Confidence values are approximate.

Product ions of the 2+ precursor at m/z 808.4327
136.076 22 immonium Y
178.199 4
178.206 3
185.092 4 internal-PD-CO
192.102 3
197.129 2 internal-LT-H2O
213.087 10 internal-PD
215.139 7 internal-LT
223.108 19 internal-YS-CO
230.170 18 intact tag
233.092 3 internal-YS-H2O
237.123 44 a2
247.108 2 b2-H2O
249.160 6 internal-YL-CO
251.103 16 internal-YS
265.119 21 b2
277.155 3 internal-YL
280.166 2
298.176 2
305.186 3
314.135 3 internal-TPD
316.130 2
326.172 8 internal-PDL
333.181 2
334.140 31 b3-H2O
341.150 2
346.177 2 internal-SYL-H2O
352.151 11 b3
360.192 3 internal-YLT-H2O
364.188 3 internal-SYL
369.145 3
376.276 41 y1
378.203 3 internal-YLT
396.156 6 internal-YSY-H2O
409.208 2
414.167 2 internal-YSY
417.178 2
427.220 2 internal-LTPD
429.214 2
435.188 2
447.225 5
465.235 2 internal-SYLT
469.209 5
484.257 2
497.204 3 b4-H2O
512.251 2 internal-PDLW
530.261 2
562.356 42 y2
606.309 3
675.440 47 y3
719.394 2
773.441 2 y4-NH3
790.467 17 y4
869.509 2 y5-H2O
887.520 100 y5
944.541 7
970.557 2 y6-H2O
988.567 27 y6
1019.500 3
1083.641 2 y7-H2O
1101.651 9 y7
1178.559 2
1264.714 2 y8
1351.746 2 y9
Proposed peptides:
1. TYSYLTPDLWK[TMT6plex], probability 0.99
Elemental formula: C75[13C]4H115N14[15N]O21 | Intensity explained: 90% | Bonds covered: 9 of 10 | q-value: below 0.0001 | Organism: Mus musculus | Neutral mass: 1614.851 Da

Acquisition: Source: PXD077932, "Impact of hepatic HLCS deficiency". The material is from Mus musculus. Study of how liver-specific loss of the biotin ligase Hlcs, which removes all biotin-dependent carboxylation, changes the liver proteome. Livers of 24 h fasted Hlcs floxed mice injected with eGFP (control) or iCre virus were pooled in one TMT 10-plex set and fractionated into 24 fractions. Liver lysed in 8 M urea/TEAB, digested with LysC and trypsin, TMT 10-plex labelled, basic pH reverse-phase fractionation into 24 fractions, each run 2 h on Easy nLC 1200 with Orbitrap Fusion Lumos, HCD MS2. Sample details: run type: fraction series; material: liver; genotype: Hlcs floxed; time: 24 h fasted; tmt mix: eGFP-injected control and iCre-injected Hlcs liver knockout; fraction: 3. The proteins were cleaved with trypsin. Measured on Orbitrap Fusion Lumos (HCD).